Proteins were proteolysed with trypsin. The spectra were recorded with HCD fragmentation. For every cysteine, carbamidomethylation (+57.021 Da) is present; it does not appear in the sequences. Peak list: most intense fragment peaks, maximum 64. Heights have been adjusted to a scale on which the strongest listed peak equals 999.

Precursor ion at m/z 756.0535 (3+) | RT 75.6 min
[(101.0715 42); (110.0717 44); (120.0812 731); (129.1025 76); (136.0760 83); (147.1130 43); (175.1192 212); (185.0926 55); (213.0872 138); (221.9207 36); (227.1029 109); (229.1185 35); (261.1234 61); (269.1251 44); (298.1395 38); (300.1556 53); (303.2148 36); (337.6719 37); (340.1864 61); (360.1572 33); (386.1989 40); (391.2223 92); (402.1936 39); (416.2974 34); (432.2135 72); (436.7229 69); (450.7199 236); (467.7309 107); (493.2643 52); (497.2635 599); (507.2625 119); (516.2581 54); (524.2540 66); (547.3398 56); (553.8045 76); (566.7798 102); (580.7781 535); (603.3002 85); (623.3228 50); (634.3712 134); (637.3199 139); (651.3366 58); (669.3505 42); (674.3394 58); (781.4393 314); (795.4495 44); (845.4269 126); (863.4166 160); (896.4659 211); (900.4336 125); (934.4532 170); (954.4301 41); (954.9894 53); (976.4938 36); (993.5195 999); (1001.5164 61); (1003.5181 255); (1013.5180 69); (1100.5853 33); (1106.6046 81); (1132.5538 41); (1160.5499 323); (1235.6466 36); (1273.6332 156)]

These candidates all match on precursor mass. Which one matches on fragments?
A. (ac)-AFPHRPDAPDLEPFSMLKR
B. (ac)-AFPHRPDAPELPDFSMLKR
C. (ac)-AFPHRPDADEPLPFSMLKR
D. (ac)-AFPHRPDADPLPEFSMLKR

(ac)-AFPHRPDAPELPDFSMLKR, choice B. Matched b and y ions per candidate: 17 for A, 26 for B, 15 for C and 15 for D.

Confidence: secure, 99%
Peak labels:
mz,ion
110.0717,H immonium
120.0812,F immonium
175.1192,y1
185.0926,internal PD-CO
213.0872,internal PD
227.1029,internal PE
261.1234,b2
298.1395,internal APE
303.2148,y2
340.1864,internal PEL
360.1572,internal PDF
391.2223,y6^2+
416.2974,y3
432.2135,b7^2+
467.7309,b8^2+
497.2635,y8^2+
516.2581,b9^2+
547.3398,y4
553.8045,y9^2+
580.7781,b10^2+
603.3002,internal PHRPD
634.3712,y5
637.3199,b11^2+
651.3366,b5
669.3505,y17^3+
674.3394,internal PHRPDA
781.4393,y6
863.4166,b7
896.4659,y7
934.4532,b8
954.9894,y16^2+
976.4938,y8-NH3
993.5195,y8
1003.5181,y17^2+
1106.6046,y9
1132.5538,a10
1160.5499,b10
1235.6466,y10
1273.6332,b11